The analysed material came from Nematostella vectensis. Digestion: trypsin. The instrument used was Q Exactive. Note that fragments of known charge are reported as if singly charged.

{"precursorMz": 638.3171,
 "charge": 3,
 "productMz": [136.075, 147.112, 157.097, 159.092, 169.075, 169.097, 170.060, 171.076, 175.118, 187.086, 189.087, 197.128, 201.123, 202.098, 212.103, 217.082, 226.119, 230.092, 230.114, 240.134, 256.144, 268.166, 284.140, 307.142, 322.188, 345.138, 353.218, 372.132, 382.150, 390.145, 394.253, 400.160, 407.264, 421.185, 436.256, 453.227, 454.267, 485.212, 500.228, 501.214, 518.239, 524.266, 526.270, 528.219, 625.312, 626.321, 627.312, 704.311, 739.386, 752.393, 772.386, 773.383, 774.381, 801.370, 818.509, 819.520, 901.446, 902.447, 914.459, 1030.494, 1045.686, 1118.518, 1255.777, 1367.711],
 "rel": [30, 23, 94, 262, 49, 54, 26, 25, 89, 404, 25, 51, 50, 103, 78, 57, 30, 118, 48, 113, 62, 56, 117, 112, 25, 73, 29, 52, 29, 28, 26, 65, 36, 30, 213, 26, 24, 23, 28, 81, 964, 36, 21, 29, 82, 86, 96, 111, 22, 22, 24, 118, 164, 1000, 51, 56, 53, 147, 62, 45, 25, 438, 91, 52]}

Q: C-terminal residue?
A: That is lysine (K).

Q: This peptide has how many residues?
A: 16 residues.

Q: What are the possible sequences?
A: (+43.01)-WSTQPAALTLPWPNC(+57.02)K (prob. 0.85)

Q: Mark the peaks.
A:
147.112: y1
159.092: immonium W
169.097: int PA
171.076: int ST-H2O
189.087: int ST
202.098: a1
212.103: int PN
226.119: int QP
230.092: b1
230.114: int TQ
240.134: int PAA
256.144: int PW-CO
284.140: int PW
307.142: y2
353.218: int PAAL
372.132: int PNC(+57.02)
400.160: b3-H2O
421.185: y3
454.267: int PAALT
500.228: y4-H2O
501.214: y4-NH3
518.239: y4
528.219: b4-H2O
627.312: y11-NH3²⁺
704.311: y5
739.386: y13-H2O²⁺
801.370: y6
914.459: y7
1367.711: y12

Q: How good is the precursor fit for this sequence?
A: Calculated m/z: 638.3173; error: -0.4 ppm.

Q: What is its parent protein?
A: Sushi domain-containing protein (NEMVEDRAFT_v1g232579, A7S1U3), residues 73 to 88.

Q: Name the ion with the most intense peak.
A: The annotation at m/z 801.370 is y6, which stands for the last 6 residues (PWPNCK), charge 1+.

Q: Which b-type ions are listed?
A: b1.